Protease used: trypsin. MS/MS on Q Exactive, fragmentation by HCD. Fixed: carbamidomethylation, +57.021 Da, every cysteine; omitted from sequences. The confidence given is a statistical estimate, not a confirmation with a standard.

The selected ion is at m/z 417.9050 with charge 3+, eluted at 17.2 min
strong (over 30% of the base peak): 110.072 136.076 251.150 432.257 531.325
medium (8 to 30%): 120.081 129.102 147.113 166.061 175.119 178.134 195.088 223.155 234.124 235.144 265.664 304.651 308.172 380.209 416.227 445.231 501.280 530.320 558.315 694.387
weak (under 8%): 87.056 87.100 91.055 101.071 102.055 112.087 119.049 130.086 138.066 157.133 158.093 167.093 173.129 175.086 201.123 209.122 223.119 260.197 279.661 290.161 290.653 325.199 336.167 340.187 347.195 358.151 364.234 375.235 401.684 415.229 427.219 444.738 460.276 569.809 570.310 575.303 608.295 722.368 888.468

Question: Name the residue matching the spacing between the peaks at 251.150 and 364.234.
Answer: For a gap of 113.084, the match is leucine or isoleucine (L/I), with residue mass 113.084.

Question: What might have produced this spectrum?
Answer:
  LHIGHYVGSLR, probability 0.99

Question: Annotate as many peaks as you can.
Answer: 136.076 -> imm(Y), 432.257 -> y4, 110.072 -> imm(H), 531.325 -> y5, 251.150 -> b2, 694.387 -> y6, 223.155 -> a2, 175.119 -> y1, 380.209 -> y10+++, 558.315 -> b5, 416.227 -> y7++, 445.231 -> int(HIGH), 308.172 -> int(HIG), 195.088 -> int(GH), 501.280 -> y9++, 530.320 -> a5, 888.468 -> y8, 444.738 -> y8++, 279.661 -> b5++, 167.093 -> int(GH-CO), 158.093 -> y1-NH3, 364.234 -> b3, 201.123 -> int(SL), 570.310 -> y10++ M+1, 358.151 -> int(GHY), 173.129 -> int(SL-CO), 569.809 -> y10++, 112.087 -> imm(R-NH3), 415.229 -> y4-NH3, 375.235 -> y3